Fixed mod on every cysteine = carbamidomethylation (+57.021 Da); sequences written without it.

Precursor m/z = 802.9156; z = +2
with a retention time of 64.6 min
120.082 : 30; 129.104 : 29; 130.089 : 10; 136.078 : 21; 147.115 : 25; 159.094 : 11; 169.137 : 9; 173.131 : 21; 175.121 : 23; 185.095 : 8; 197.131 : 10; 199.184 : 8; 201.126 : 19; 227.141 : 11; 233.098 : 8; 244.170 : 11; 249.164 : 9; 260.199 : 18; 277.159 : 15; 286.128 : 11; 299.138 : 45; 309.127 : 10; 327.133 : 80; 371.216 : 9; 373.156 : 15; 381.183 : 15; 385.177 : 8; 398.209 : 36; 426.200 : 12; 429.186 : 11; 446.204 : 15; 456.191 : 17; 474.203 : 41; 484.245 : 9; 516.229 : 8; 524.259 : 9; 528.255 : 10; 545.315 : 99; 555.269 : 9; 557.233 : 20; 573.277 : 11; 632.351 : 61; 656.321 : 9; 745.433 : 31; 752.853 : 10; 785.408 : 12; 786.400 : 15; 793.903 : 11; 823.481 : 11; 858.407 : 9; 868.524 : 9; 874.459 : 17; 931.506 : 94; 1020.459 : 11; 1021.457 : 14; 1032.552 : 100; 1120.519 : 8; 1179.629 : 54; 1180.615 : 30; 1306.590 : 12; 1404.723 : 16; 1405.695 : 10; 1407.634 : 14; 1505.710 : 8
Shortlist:
* VTN[Ammonia-loss]GAFTGEISPGMIK 70%
* anything else 30%
Peak annotations: {"1032.55": "y10", "545.32": "y5", "931.51": "y9", "327.13": "internal TN[Ammonia-loss]GA", "632.35": "y6", "1179.63": "y11", "398.21": "a5", "745.43": "y7", "120.08": "imm(F)", "129.10": "y1-H2O", "147.12": "y1", "173.13": "a2", "201.13": "b2", "260.20": "y2", "874.46": "y8", "1404.72": "y14", "373.16": "internal N[Ammonia-loss]GAF", "426.20": "b5", "286.13": "internal PGM", "793.90": "precursor-H2O++", "573.28": "b6", "130.09": "y1-NH3", "555.27": "b6-H2O", "656.32": "b7-H2O", "1505.71": "y15", "185.10": "internal SP"}

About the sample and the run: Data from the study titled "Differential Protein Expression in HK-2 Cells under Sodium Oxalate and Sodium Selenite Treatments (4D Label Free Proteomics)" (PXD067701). Sample species: Homo sapiens. The sample: strain: HK-2; material: cells. Peptides were generated by digestion with trypsin. Fragment spectra were generated by HCD and measured on Q Exactive.